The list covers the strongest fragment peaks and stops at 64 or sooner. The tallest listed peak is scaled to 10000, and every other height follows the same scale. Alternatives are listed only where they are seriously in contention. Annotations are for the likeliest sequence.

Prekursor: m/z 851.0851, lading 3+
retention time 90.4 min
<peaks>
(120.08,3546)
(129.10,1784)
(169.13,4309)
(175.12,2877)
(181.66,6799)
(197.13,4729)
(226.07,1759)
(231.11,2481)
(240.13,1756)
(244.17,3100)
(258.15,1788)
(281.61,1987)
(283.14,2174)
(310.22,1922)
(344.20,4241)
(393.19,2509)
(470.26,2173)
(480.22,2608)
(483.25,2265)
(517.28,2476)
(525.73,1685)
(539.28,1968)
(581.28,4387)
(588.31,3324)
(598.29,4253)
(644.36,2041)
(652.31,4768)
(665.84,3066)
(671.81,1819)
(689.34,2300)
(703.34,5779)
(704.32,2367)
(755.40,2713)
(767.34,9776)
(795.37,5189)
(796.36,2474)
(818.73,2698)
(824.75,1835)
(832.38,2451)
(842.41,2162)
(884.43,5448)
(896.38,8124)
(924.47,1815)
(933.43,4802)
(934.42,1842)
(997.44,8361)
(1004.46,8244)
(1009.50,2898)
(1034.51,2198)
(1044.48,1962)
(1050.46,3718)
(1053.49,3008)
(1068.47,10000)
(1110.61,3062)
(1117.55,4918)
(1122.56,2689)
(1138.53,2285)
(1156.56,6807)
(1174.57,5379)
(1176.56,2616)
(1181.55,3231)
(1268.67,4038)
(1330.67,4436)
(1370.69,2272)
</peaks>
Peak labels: 175.12 [y1], 393.19 [y3], 480.22 [y4], 581.28 [y5], 652.31 [y6], 767.34 [y7], 896.38 [y8], 997.44 [y9], 1068.47 [y10], 1181.55 [y11], 689.34 [y13++], 1174.57 [b12], 1370.69 [b14], 517.28 [y5-CH4SO], 588.31 [y6-CH4SO], 703.34 [y7-CH4SO], 832.38 [y8-CH4SO], 933.43 [y9-CH4SO], 1004.46 [y10-CH4SO], 1050.46 [y10-H2O], 525.73 [y10-H2O++], 1117.55 [y11-CH4SO], 231.11 [b2-H2O], 344.20 [b3-H2O], 1156.56 [b12-H2O], 310.22 [internal-PVI], 120.08 [F immonium]
Sequence: FTLPANTVDGGTPVIATEDATSAM[+15.9949]R
Certainty: fairly high
Modified residues: oxidation on M24
Error: +2.5 ppm
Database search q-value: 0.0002
Organism: Mycobacterium tuberculosis
Residues the ladder does not order: F1-T12, P13-V14, A23-M24

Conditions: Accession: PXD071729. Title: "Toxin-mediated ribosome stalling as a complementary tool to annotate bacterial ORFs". organism=Mycobacterium tuberculosis H37Rv. Proteins were proteolysed with trypsin. Spectra were acquired on Orbitrap Eclipse.